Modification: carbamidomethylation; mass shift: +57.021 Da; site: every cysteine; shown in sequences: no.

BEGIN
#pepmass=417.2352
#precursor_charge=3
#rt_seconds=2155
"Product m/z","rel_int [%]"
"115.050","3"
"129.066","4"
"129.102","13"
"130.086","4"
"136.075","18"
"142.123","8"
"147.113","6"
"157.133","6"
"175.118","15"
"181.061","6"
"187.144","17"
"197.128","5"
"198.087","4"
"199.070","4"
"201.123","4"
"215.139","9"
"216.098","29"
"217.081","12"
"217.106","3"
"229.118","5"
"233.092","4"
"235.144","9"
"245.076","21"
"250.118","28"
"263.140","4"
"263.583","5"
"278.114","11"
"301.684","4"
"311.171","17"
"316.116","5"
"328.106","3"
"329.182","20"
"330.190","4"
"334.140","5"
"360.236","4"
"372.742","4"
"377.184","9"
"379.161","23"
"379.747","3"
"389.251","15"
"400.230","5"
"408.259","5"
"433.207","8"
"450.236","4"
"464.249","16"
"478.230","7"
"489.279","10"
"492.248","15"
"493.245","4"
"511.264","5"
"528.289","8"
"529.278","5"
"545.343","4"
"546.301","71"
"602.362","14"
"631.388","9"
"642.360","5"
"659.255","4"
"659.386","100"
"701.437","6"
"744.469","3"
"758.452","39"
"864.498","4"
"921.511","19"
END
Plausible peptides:
- ITNYVIEK[GG]R, low
- ITNYVLEK[GG]R, low
I/L variants: identical fragment masses.
Explained peaks for the leading candidate: 136.075 = Y immonium, 175.118 = y1, 187.144 = a2, 197.128 = b2-H2O, 198.087 = int. TN-H2O, 215.139 = b2, 216.098 = int. TN, 235.144 = int. YV-CO, 250.118 = int. NY-CO, 263.140 = int. YV, 278.114 = int. NY, 311.171 = b3-H2O, 329.182 = b3, 330.190 = y4++, 377.184 = int. NYV, 379.161 = int. TNY, 400.230 = y2-NH3, 464.249 = a4, 478.230 = int. TNYV, 492.248 = b4, 528.289 = y3-H2O, 529.278 = y3-NH3, 546.301 = y3, 642.360 = y4-NH3, 659.386 = y4, 758.452 = y5, 921.511 = y6

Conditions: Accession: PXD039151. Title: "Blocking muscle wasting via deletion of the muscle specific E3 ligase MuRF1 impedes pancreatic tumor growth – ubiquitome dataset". Species: Mus musculus. Tibialis anterior muscles pooled per group (3-6 mice), proteins extracted and trypsin digested, diGly (K-ε-GG) peptides enriched with the PTMScan Ubiquitin Remnant Motif kit, LC-MS/MS on Orbitrap Fusion Lumos. Experimental condition: material: tibialis anterior muscle (pooled); extract: diGly (K-ε-GG) ubiquitin remnant peptide enrichment. The proteins had been digested by trypsin. Spectra were recorded on Orbitrap Fusion Lumos using HCD fragmentation.